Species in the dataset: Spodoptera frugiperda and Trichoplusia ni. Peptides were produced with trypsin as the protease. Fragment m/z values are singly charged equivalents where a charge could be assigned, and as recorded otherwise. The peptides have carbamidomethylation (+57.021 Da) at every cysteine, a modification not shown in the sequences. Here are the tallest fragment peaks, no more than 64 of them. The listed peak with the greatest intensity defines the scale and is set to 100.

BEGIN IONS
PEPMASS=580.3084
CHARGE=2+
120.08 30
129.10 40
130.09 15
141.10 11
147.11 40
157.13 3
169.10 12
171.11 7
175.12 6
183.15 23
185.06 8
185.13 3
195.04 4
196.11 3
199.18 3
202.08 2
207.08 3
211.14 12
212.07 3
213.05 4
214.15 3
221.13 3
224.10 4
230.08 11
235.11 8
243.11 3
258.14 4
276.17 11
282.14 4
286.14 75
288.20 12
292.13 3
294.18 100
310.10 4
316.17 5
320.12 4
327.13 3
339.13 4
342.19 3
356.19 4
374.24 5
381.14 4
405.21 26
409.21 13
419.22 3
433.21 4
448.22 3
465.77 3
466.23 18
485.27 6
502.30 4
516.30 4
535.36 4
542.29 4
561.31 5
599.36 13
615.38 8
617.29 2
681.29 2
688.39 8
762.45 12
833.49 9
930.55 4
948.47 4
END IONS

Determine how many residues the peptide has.
Residues: 10.

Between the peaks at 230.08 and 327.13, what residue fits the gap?
Gap 97.05: proline (P), residue mass 97.05.

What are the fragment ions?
[(147.11, "y1"), (374.24, "y3"), (502.30, "y4"), (615.38, "y5"), (762.45, "y6"), (833.49, "y7"), (930.55, "y8"), (465.77, "y8(2+)"), (230.08, "b2"), (327.13, "b3"), (129.10, "y1-18"), (130.09, "y1-17"), (485.27, "y4-17"), (212.07, "b2-18"), (213.05, "b2-17"), (310.10, "b3-17"), (381.14, "b4-17"), (202.08, "a2"), (316.17, "int(PAF)"), (356.19, "int(LQN)"), (120.08, "Imm-F")]

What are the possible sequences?
DNPAFLQNIK 99%